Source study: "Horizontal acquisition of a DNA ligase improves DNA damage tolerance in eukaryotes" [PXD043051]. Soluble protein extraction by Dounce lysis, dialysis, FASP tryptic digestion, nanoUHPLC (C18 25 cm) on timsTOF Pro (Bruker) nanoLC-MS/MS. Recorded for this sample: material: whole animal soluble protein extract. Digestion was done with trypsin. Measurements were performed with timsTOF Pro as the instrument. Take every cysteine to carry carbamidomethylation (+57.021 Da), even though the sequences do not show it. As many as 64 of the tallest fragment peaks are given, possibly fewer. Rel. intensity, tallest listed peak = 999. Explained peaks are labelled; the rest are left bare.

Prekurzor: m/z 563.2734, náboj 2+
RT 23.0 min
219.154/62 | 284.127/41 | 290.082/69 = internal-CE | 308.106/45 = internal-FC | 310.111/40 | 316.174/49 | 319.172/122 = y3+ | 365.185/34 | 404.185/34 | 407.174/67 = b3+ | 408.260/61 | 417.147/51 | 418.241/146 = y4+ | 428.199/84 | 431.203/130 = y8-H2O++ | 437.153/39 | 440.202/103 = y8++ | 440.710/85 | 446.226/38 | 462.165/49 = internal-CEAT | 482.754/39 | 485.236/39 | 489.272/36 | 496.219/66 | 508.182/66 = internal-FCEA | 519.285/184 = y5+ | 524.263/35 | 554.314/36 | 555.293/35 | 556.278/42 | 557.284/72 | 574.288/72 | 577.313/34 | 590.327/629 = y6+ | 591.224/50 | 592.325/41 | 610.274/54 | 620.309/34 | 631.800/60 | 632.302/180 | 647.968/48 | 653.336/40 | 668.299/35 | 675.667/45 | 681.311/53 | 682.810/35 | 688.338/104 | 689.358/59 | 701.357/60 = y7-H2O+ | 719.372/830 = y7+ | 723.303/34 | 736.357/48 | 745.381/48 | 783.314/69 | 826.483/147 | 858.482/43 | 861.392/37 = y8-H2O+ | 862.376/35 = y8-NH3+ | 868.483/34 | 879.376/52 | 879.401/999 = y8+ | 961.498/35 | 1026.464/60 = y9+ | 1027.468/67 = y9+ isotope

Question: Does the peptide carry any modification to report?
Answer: No, nothing to report.

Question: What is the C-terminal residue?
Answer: That is arginine (R).

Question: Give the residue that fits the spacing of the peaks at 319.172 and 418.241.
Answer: It works out to 99.069, which fits valine (V) (residue mass 99.068).

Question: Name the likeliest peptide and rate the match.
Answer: VFCEATVGSR (high, 99%)